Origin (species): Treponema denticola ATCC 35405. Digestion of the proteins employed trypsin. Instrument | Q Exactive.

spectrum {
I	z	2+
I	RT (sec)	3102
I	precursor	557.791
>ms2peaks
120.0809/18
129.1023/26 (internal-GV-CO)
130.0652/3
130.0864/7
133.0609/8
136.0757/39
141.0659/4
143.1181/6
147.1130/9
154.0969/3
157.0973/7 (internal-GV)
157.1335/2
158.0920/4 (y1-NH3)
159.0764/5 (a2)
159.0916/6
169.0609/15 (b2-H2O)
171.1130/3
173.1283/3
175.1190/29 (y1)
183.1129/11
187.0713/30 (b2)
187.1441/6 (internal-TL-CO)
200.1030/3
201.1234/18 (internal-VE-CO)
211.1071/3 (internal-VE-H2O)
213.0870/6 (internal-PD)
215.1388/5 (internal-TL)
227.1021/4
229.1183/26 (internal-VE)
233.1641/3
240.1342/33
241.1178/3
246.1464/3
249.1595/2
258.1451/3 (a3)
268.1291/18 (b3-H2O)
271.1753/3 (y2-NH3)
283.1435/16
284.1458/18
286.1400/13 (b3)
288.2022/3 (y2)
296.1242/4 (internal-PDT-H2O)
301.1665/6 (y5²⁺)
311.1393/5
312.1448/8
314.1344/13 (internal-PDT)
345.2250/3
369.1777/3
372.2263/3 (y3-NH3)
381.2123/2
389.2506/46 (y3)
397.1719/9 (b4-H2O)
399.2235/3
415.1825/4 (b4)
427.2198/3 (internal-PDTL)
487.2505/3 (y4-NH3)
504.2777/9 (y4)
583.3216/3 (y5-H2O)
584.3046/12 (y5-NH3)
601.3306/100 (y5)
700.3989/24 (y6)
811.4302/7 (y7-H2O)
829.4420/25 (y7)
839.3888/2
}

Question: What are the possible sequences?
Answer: EGVEVPDTLR
Probability correct: 99%

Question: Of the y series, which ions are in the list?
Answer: y1, y2, y3, y4, y5, y6 and y7.